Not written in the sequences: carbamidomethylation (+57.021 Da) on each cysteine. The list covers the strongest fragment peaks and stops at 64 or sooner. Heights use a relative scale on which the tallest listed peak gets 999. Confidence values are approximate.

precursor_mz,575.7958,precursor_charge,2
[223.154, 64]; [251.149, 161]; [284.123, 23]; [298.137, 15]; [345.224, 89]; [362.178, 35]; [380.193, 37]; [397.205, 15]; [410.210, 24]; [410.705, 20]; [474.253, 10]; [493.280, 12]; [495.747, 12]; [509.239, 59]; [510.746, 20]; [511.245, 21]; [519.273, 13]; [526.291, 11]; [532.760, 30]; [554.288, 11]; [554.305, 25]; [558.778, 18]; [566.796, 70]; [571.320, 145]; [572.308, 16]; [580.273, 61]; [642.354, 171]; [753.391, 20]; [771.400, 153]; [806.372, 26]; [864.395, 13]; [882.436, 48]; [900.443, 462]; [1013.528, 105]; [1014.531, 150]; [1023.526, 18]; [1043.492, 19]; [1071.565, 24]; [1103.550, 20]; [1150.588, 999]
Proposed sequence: HLEEAPEGLR
Confidence in the match: high
Calculated mass: 1149.5778 Da; Cleavages seen: 6 of 9; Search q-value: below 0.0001; From protein: Xanthine dehydrogenase small subunit (CCNA_02702, A0A0H3CB95); Position in protein: 249-258; Protein's organism: Caulobacter vibrioides; Observed mass: 1149.577 Da; Residues whose order the peaks leave open: P6-E7, G8-R10
Fragment matches: 223.154: a2, 251.149: b2, 284.123: int. PEG, 298.137: int. EAP, 345.224: y3, 362.178: b3-H2O, 380.193: b3, 397.205: int. PEGL, 509.239: b4, 566.796: precursor-H2O^2, 571.320: y5, 580.273: b5, 642.354: y6, 753.391: y7-H2O, 771.400: y7, 806.372: b7, 882.436: y8-H2O, 900.443: y8, 1013.528: y9, 1150.588: precursor

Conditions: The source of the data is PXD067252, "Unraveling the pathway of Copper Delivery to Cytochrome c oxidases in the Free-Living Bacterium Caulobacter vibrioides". Species of origin: Caulobacter vibrioides NA1000. Sample conditions: strain: NA1000; material: whole cells. The digesting enzyme was trypsin. Instrument used: timsTOF Pro.